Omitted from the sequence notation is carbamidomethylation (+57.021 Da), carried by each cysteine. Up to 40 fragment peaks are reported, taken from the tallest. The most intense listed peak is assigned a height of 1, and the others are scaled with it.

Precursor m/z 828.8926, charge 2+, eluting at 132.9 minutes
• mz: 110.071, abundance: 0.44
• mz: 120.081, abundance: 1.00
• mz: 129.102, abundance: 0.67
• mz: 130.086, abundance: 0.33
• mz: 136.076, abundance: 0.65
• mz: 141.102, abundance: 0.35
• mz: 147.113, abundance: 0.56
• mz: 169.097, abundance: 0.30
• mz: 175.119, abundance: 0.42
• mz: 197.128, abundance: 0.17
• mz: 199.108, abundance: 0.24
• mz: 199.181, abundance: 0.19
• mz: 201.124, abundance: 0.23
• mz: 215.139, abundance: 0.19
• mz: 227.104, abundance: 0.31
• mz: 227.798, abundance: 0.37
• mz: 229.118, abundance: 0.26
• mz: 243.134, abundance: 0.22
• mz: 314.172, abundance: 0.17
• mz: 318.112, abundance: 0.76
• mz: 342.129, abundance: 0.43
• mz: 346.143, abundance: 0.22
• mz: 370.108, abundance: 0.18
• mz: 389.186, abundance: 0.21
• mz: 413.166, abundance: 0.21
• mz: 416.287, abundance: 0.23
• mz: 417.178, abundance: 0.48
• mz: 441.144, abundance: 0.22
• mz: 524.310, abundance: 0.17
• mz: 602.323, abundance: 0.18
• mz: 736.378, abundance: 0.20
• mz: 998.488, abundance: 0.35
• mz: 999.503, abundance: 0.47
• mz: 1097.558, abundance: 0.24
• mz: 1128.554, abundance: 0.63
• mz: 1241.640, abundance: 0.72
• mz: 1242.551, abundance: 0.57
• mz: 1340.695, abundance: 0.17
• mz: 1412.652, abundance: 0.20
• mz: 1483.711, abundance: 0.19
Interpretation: APEDFVDMVETYLK 90%
Modified residues: none | Chemical formula: C75H113N15O25S | Calculated mass: 1655.7753 Da | Intensity explained: 39% | Bonds covered: 6 of 13 | Protein match: GTP-binding protein 8 (Gtpbp8, Q9CY28) | Location: 173-186 | Organism: Mus musculus | Observed mass: 1655.771 Da | Residues whose order the peaks leave open: A1-P2, E3-D4, D7-E10, T11-L13
Fragment annotation: 120.081 (immonium F), 129.102 (y1-H2O), 136.076 (immonium Y), 147.113 (y1), 342.129 (int PED), 998.488 (y8), 141.102 (a2), 130.086 (y1-NH3), 169.097 (b2), 1097.558 (y9), 346.143 (int VDM), 413.166 (b4), 524.310 (y4)

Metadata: Organism of origin: Mus musculus. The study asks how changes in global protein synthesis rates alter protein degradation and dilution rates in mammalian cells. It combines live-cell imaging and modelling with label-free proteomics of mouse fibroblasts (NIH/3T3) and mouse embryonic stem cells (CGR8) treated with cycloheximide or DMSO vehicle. Digest: trypsin. Instrument: Orbitrap Exploris 480, HCD.